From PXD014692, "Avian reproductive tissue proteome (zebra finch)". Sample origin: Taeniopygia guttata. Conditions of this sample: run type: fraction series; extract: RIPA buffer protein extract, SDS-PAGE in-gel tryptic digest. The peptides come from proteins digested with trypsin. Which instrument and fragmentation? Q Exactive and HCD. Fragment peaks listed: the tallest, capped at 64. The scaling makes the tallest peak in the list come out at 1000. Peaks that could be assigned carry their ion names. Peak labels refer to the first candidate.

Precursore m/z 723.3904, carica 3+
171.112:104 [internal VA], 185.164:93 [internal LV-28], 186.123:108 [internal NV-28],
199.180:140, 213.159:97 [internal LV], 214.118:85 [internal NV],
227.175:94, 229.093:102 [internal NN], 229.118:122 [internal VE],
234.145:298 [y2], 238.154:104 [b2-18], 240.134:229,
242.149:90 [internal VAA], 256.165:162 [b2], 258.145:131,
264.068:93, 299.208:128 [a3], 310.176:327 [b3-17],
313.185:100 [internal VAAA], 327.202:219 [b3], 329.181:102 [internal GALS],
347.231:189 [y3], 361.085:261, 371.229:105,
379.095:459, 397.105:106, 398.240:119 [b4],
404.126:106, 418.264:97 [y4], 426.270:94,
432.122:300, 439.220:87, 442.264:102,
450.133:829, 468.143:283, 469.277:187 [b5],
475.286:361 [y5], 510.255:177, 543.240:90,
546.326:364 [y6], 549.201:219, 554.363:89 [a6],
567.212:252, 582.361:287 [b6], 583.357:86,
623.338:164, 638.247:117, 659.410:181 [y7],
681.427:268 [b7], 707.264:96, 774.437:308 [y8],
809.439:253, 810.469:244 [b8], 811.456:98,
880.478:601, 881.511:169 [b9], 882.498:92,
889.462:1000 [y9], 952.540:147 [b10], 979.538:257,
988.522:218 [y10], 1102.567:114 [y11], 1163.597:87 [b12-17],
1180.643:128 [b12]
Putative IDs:
1. (+27.99)-KVAAALVEAANNVDDLAGALSK - 70%
2. K(+27.99)VAAALVEAANNVDDLAGALSK - 15%
Same sequence; the site is what is uncertain.
Observed mass: 2167.149 Da